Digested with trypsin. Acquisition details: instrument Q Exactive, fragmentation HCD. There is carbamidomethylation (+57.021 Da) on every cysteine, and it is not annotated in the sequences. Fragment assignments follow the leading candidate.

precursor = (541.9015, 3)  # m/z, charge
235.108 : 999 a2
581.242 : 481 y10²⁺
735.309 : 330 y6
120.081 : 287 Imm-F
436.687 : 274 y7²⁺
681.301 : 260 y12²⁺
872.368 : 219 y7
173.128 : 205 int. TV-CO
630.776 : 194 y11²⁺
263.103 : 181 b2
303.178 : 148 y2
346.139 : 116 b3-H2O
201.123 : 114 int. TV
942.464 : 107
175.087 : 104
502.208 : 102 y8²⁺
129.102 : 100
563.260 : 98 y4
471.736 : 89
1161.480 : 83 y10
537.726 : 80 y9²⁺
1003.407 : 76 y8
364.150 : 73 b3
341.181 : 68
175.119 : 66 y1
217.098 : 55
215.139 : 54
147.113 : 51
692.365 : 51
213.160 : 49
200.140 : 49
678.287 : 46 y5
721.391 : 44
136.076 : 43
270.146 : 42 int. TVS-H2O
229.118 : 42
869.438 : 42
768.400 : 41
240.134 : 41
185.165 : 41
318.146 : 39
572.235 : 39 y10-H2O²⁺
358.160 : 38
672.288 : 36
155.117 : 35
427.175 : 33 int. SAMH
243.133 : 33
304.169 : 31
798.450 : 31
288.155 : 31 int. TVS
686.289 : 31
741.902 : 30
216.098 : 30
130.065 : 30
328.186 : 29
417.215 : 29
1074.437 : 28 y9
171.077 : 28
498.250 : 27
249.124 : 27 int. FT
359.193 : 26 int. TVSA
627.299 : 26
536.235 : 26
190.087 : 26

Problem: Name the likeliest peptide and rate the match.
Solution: DFTVSAMHGDMEQR (confidence 99%)